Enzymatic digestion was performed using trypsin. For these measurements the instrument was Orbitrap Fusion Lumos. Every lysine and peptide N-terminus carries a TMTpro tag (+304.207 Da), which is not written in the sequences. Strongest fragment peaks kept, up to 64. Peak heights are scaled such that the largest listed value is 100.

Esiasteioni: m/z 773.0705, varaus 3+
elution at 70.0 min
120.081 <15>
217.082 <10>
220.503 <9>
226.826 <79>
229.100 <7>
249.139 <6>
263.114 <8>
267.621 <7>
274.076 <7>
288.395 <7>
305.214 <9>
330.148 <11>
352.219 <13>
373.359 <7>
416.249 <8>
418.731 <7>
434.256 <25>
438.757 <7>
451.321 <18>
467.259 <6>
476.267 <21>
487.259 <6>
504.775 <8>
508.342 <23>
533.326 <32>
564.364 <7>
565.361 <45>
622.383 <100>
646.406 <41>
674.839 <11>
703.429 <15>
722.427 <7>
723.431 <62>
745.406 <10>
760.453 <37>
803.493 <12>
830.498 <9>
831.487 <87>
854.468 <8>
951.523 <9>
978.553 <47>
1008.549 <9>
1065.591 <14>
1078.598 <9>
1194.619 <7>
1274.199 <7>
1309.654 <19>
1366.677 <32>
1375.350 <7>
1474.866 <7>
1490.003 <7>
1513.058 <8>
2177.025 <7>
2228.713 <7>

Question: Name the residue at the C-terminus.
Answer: Lysine, symbol K.

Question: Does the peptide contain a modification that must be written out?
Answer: Modifications to report: none.

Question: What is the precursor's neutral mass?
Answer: 2316.190 Da, found by subtracting 1.00728 from the m/z and multiplying the difference by 3.

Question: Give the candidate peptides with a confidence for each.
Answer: EVIGGAFSEDGPMTGGGK
Confidence: confident, 99%
Close rivals: -

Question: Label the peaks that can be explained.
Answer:
imm(F) 120.081
internal-SE 217.082
internal-PM 229.100
intact tag 305.214
internal-PMT 330.148
y6-H2O++ 418.731
b1 434.256
y1 451.321
y7-H2O++ 467.259
y7++ 476.267
y8++ 504.775
y2 508.342
b2 533.326
y3 565.361
y4 622.383
b3 646.406
b4 703.429
y5 723.431
b5 760.453
a6 803.493
b6 831.487
y6 854.468
y7 951.523
b7 978.553
y8 1008.549
b8 1065.591
b9 1194.619
b10 1309.654
b11 1366.677

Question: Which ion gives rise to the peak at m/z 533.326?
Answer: m/z 533.326 is b2: the first 2 residues (EV), charge 1+.

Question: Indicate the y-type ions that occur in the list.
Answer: y1, y2, y3, y4, y5, y6, y7 and y8.

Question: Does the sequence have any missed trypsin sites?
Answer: Zero missed sites.

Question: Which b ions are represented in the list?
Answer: b1, b2, b3, b4, b5, b6, b7, b8, b9, b10 and b11.